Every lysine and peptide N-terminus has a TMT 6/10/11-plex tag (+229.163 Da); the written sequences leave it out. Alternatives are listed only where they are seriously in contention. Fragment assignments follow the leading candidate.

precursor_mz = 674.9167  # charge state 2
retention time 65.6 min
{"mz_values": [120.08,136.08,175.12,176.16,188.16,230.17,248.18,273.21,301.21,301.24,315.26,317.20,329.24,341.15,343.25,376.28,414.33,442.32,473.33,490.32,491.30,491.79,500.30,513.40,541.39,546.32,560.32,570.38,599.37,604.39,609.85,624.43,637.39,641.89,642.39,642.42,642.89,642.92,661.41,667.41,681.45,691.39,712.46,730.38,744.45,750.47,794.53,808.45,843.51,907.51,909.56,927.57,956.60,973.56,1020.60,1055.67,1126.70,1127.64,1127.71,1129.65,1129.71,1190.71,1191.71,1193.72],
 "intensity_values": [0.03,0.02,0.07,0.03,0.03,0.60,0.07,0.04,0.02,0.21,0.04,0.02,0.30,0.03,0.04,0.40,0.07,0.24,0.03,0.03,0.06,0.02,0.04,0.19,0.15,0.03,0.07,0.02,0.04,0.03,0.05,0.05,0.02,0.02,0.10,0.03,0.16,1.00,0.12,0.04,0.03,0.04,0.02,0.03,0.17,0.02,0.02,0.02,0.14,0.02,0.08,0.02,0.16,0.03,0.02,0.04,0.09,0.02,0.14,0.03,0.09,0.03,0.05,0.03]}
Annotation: 376.28 y1+, 491.30 y2+, 604.39 y3+, 661.41 y4+, 808.45 y5+, 907.51 y6+, 1020.60 y7+, 329.24 b1+, 442.32 b2+, 541.39 b3+, 973.56 b7+, 744.45 y5-CH4SO+, 843.51 y6-CH4SO+, 956.60 y7-CH4SO+, 624.43 b4-CH4SO+, 681.45 b5-CH4SO+, 794.53 b6-CH4SO+, 909.56 b7-CH4SO+, 301.24 a1+, 414.33 a2+, 513.40 a3+, 642.92 precursor-CH4SO++, 230.17 whole tag
Top candidate: VIVM[+15.9949]GLDK (prob. 99%)
Intensity explained: 69%; Backbone bonds with an ion: 7 of 7; Organism: Drosophila melanogaster; Observed mass: 1347.819 Da; Residues whose order the peaks leave open: none

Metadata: The sample derives from Drosophila melanogaster. Conditions of this sample: run type: fraction series; strain: w1118; material: thorax (skeletal muscle), male; mixed conditions: age 1 week and 8 weeks; fraction: 11. Proteins were proteolysed with trypsin. The instrument was Orbitrap Fusion, and the fragmentation method was HCD.